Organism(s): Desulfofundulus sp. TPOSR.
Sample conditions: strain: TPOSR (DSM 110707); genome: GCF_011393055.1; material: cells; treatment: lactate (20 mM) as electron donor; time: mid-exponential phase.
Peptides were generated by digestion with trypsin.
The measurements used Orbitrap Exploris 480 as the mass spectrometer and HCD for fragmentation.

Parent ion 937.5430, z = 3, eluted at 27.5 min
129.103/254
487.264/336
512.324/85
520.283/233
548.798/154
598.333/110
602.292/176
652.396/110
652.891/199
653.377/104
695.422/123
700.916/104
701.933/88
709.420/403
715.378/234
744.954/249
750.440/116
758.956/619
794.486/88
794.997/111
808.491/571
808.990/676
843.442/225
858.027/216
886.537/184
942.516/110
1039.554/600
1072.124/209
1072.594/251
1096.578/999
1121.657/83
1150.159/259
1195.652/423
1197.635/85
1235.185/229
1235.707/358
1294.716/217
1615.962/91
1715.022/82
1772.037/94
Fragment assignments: no ion series assigned
Candidate: none found